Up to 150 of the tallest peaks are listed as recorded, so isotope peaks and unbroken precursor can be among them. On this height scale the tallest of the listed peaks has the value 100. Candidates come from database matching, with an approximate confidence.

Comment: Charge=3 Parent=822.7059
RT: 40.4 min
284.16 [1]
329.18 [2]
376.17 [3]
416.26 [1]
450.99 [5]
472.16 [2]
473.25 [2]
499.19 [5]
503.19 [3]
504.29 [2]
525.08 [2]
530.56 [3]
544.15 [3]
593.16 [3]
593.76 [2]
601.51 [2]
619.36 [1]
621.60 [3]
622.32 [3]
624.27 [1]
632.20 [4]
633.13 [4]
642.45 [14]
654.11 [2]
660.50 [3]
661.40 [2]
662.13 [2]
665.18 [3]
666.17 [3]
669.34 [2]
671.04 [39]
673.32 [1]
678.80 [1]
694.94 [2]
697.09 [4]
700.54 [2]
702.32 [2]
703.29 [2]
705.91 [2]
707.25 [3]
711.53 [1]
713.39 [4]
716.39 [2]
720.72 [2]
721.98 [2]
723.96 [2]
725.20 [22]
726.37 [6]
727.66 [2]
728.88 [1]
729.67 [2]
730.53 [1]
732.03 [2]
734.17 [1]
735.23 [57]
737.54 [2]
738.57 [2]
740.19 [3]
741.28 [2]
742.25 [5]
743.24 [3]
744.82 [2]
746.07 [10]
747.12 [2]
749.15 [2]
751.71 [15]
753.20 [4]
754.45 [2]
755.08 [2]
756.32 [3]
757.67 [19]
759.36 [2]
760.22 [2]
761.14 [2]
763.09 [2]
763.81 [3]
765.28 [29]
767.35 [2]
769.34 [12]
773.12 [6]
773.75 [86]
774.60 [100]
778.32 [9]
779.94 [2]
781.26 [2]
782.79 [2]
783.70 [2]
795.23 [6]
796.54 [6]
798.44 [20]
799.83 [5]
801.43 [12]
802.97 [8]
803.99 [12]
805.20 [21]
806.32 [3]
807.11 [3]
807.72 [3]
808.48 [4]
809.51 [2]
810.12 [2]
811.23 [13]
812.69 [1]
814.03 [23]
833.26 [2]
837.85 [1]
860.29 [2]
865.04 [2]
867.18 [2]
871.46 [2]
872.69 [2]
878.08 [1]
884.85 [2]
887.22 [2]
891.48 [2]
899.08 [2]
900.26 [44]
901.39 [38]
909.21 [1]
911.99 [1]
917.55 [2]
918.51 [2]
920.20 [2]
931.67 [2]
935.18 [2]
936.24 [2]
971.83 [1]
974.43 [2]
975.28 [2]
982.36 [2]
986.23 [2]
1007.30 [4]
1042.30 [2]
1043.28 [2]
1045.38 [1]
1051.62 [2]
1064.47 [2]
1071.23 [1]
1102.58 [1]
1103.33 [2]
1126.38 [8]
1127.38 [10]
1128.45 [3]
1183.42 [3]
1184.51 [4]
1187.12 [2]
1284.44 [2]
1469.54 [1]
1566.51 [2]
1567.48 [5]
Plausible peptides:
1) [TMT6plex]-LEQSNVPEGPGSGT[Phospho]GDESSGPR	likely, 70%
2) [TMT6plex]-LEQSNVPEGPGS[Phospho]GTGDESSGPR	unlikely, 25%
Protein match: Spectrin beta chain (Sptbn2, Q68FG2)
Residues: 2158-2179
Species: Mus musculus
Precursor neutral mass: 2465.096 Da
Assignments for the first candidate: 503.19 y5; 632.20 y6; 803.99 y8; 1042.30 y10; 642.45 y13^2; 671.04 y14^2; 735.23 y15^2; 1566.51 y16; 783.70 y16^2; 801.43 b5; 900.26 b6; 1126.38 b8; 1183.42 b9; 593.16 y13-H3PO4^2; 621.60 y14-H3PO4^2; 774.60 y16-H2O^2; 1567.48 y17-H3PO4; 782.79 b14-H3PO4^2; 811.23 b15-H3PO4^2; 1043.28 y10+i

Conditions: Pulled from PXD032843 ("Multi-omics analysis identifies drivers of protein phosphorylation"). The sample was prepared from Mus musculus. Recorded for this sample: strain: Collaborative Cross strains (mixed in multiplex); material: liver; treatment: fasted 6 hours; extract: Fe-NTA phosphopeptide enrichment; multiplexed samples: male and female mice of 58 Collaborative Cross strains plus pooled reference. Digestion of the proteins employed trypsin. Spectra were acquired by CID fragmentation. Fragment m/z values are accurate only to about 0.5.